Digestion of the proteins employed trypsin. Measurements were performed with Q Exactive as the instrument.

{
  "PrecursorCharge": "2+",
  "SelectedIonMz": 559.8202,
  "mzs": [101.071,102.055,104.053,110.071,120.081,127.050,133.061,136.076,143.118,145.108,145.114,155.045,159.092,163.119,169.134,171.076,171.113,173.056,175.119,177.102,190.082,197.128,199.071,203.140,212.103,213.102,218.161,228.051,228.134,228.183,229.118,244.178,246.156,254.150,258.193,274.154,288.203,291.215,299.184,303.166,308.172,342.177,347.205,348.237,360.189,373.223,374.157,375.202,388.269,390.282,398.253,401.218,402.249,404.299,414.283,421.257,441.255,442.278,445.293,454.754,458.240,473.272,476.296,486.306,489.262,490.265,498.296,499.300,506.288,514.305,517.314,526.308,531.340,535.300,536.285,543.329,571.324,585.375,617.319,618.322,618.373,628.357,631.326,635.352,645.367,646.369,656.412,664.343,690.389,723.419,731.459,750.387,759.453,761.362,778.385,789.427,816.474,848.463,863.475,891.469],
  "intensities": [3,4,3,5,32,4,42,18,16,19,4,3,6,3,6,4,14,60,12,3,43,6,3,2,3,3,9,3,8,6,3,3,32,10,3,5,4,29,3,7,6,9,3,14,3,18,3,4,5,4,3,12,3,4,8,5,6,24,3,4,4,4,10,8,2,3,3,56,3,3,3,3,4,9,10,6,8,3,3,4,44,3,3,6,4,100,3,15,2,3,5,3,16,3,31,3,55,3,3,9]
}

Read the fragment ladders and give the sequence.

The precursor at m/z 559.8202 with charge 2+ has a neutral mass of 1117.626 Da.

With water plus a proton (19.018) as the starting point, the y ladder from the C-terminus reads:
y1 133.061: +114.043 = N
y2 190.082: +57.021 = G
y3 303.166: +113.084 = L/I
y4 360.189: +57.023 = G
y5 473.272: +113.083 = L/I
Subtract the last y ion from the whole peptide (MH+): 645.36 = an unread stretch

Start at 1.007 (a proton) and follow the b series from the N-terminus:
b1 246.156: +245.149 = T with the terminal +144.10
b3 442.278: +196.122 = maybe P + V; order not shown
b4 499.300: +57.022 = G
b5 646.369: +147.069 = F
b6 759.453: +113.084 = L/I
b7 816.474: +57.021 = G
From the last b ion to the whole peptide (MH+ - H2O): 284.15 = maybe Q + R; order not shown

The steps fix [iTRAQ4plex]-T(196.122 Da)GFLGLGN, where a mass stands for residues that they leave open. L is written for L/I.

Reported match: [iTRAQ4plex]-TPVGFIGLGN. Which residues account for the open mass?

Gap 196.122 -> PV (196.121)
The peptide's calculated mass is 1117.625 Da.

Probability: 99%
Matched peaks:
  120.081 Imm-F
  133.061 y1+
  143.118 IG-CO internal
  145.108 tag ion
  169.134 PV-CO internal
  171.113 IG internal
  173.056 y2-NH3+
  190.082 y2+
  197.128 PV internal
  218.161 a1+
  228.134 GLG internal
  246.156 b1+
  254.150 PVG internal
  303.166 y3+
  342.177 y4-H2O+
  360.189 y4+
  375.202 GFIG internal
  401.218 PVGF internal
  414.283 a3+
  442.278 b3+
  473.272 y5+
  499.300 b4+
  514.305 PVGFI internal
  571.324 PVGFIG internal
  618.373 a5+
  628.357 b5-H2O+
  646.369 b5+
  731.459 a6+
  759.453 b6+
  816.474 b7+